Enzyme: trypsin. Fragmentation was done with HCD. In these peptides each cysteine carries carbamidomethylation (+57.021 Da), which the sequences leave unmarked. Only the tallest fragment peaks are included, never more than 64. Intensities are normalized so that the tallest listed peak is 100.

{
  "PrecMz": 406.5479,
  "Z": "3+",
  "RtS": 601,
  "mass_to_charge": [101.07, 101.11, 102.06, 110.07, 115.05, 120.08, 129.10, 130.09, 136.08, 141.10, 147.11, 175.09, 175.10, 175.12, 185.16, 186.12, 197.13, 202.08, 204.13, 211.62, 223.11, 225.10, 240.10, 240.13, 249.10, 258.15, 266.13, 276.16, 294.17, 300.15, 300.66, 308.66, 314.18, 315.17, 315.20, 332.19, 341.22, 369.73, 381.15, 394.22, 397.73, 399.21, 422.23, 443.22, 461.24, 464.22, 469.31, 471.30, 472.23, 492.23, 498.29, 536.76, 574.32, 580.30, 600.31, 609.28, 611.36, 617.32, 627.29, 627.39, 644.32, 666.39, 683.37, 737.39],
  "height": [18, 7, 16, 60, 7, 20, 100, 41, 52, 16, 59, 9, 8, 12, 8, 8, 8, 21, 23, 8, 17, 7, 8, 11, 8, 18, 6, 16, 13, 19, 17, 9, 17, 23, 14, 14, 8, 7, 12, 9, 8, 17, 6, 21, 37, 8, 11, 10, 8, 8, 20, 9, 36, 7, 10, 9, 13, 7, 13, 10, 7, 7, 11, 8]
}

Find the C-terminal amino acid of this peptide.
That is lysine (K).

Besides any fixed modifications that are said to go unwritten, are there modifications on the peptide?
Negative.

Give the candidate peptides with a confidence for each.
KQHSYIEQGK (prob. 0.99)

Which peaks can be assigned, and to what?
| m/z | ion |
|---|---|
| 101.07 | Q immonium |
| 101.11 | a1 |
| 102.06 | E immonium |
| 110.07 | H immonium |
| 129.10 | y1-H2O |
| 130.09 | y1-NH3 |
| 136.08 | Y immonium |
| 147.11 | y1 |
| 186.12 | y2-H2O |
| 204.13 | y2 |
| 225.10 | internal HS |
| 240.13 | b2-NH3 |
| 266.13 | internal QH |
| 314.18 | y3-H2O |
| 315.17 | y3-NH3 |
| 332.19 | y3 |
| 394.22 | b3 |
| 443.22 | y4-H2O |
| 461.24 | y4 |
| 464.22 | b4-NH3 |
| 536.76 | y9-NH3^2+ |
| 574.32 | y5 |
| 627.29 | b5-NH3 |
| 644.32 | b5 |
| 737.39 | y6 |